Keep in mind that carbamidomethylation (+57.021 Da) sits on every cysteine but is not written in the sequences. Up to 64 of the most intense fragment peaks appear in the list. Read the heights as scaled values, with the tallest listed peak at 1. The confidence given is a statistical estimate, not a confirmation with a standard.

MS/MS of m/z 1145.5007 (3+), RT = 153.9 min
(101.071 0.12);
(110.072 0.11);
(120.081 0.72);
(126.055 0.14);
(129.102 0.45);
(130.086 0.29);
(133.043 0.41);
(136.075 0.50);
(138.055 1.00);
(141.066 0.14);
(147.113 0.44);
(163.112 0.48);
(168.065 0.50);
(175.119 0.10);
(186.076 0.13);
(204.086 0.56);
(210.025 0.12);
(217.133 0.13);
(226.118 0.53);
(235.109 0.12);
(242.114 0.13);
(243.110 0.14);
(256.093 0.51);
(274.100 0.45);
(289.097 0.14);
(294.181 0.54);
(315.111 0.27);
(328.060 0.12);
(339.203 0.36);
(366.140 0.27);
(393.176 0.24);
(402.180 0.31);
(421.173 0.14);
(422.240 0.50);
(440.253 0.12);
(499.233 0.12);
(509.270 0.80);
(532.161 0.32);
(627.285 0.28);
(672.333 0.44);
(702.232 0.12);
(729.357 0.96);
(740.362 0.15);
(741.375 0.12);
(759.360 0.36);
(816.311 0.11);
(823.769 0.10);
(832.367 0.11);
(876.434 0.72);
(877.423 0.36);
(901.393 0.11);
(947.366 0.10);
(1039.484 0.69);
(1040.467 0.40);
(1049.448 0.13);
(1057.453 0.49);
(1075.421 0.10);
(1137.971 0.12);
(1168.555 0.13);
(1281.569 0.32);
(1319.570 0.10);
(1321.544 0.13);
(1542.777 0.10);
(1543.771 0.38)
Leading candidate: GTDFPQLCQLCPGCGCSTLNQYFGYSGAFK isolated at M+1 - very likely, 85%
Mods: only the fixed ones | Theoretical neutral mass: 3432.4672 Da | Matched intensity: 64% | Backbone bonds with an ion: 13 of 29 | From protein: Serotransferrin (TF, P02787) | Taxon: Homo sapiens | Observed mass: 3433.480 Da (M+1 peak) | Order not fixed by the main ion series: G1-D3, P5-L7, C8-C11, P12-L19, N20-Q21, G27-A28
Fragment assignments:
729.357	y7
509.270	y5
876.434	y8
120.081	imm. F
1039.484	y9
294.181	y2
226.118	internal-PQ
256.093	b3-18
136.075	imm. Y
422.240	y4
1057.453	y19^2
129.102	y1-18
274.100	b3
147.113	y1
672.333	y6
133.043	imm. C(cam)
339.203	internal-PQL
759.360	b7
532.161	internal-PGCGC
1281.569	y11
402.180	internal-QLC
130.086	y1-17
315.111	internal-CPG
393.176	a4
141.066	b2-18
289.097	internal-CQ
421.173	b4
243.110	internal-NQ
101.071	imm. Q
499.233	internal-PQLC
901.393	b8-18

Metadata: The sample material stems from Homo sapiens. Precursor fragmentation: HCD.